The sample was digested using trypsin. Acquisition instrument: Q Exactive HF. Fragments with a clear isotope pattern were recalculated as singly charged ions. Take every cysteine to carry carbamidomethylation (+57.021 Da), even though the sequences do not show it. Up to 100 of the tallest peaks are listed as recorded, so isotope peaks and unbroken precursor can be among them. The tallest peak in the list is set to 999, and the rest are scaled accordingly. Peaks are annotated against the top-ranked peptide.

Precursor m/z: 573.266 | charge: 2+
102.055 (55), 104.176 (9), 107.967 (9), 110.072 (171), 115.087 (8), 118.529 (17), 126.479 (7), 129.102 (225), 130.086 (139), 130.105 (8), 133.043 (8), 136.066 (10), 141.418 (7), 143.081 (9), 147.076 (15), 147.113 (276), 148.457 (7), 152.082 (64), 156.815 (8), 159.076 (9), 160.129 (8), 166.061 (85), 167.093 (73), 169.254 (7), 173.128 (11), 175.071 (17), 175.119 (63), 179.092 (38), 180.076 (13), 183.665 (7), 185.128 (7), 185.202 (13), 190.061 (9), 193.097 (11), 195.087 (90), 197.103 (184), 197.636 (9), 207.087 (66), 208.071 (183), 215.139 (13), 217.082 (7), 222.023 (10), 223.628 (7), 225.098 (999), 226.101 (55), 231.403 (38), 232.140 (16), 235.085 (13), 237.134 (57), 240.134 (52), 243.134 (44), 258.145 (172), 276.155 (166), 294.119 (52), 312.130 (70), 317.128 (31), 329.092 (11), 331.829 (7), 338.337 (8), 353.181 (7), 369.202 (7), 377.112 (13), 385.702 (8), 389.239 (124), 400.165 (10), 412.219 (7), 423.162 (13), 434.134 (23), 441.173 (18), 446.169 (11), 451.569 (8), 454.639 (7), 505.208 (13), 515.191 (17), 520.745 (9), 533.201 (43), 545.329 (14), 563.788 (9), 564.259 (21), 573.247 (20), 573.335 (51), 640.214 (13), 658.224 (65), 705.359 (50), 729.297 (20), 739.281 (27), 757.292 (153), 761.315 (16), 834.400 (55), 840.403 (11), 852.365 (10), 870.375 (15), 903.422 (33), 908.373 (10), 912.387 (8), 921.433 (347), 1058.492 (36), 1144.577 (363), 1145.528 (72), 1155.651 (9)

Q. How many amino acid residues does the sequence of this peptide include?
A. Residues: 10.

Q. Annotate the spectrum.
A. y1 +K 147.113; y2 +E 276.155; y3 +L 389.239; y5 +GV 545.329; y6 +C 705.359; y6²⁺ 353.181; y7 +E 834.400; y8 +S 921.433; y9 +H 1058.492; b2 +SH 225.098; b3 +S 312.130; b4 +E 441.173; b6 +CG 658.224; b7 +V 757.292; b8 +L 870.375; y1-H2O 129.102; y1-NH3 130.086; y2-H2O 258.145; y8-H2O 903.422; y9-H2O²⁺ 520.745; b2-H2O 207.087; b3-H2O 294.119; b4-H2O 423.162; b6-H2O 640.214; b7-H2O 739.281; b8-H2O 852.365; a2 197.103; a7 729.297; prec-H2O²⁺ 564.259; prec 1145.528; internal LE-CO 215.139; internal SE 217.082; internal LE 243.134; internal CGV 317.128; internal SEC 377.112; internal SECG 434.134; internal ECGV 446.169; immonium E 102.055; immonium H 110.072; immonium C(cam) 133.043; y1-H2O M+1 130.105; b2 M+1 226.101

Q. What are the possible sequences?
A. SHSECGVLEK (prob. 99%)

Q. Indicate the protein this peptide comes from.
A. Probable ATP-dependent RNA helicase DDX20 (Ddx20, Q9JJY4), residues 520 to 529.

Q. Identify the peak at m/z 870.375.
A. m/z 870.375 represents b8, namely the first 8 residues (SHSECGVL), charge 1+.